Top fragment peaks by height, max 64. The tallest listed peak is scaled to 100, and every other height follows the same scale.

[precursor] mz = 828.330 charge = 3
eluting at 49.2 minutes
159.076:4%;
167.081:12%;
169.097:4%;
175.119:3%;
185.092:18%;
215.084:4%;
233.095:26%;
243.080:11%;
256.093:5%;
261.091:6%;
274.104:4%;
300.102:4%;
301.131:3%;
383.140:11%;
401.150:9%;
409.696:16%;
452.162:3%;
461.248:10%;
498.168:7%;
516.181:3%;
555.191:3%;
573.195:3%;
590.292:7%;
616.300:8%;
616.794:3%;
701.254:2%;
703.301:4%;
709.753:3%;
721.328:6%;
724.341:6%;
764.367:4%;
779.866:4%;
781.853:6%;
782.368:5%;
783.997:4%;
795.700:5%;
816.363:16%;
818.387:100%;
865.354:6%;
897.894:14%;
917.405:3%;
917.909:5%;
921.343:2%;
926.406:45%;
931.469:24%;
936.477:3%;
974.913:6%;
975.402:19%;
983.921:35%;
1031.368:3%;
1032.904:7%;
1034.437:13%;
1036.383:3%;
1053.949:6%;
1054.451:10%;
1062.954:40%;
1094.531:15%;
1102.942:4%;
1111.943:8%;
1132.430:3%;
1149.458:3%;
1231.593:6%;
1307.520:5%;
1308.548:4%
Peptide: EMGTDGYS[Phospho]DSEHYLPMEGQTR, firm, 99%
Modified residues: phosphorylation on S8 | Formula: C99H148N27O42PS2 | Calculated monoisotopic mass: 2481.9454 Da | Share of listed intensity explained: 77% | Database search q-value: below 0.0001 | Precursor neutral mass: 2481.968 Da
What each peak is:
mz,ion
175.119,y(1)
461.248,y(4)
590.292,y(5)
721.328,y(6)
818.387,y(7)
409.696,y(7)++
931.469,y(8)
1094.531,y(9)
1231.593,y(10)
616.300,y(10)++
724.341,y(12)++
781.853,y(13)++
865.354,y(14)++
975.402,y(16)++
1032.904,y(17)++
1111.943,y(19)++
261.091,b(2)
816.363,y(14)-H3PO4++
897.894,y(15)-H3PO4++
926.406,y(16)-H3PO4++
983.921,y(17)-H3PO4++
1034.437,y(18)-H3PO4++
1062.954,y(19)-H3PO4++
1102.942,y(19)-H2O++
243.080,b(2)-H2O
300.102,b(3)-H2O
401.150,b(4)-H2O
516.181,b(5)-H2O
573.195,b(6)-H2O
1031.368,b(18)-H2O++
233.095,a(2)
159.076,GT internal
256.093,GTD-H2O internal
274.104,GTD internal
301.131,HY internal

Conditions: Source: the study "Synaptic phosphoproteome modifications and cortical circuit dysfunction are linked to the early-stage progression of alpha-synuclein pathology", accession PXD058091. In terms of species, the sample is from Mus musculus. Recorded for this sample: strain: C57; material: sensorimotor cortex homogenate; treatment: alpha-synuclein preformed fibrils; time: 3 months post-injection; extract: phosphopeptide enrichment (PolyMAC). Proteolysis was carried out with trypsin. Setup: Orbitrap Fusion Lumos, HCD.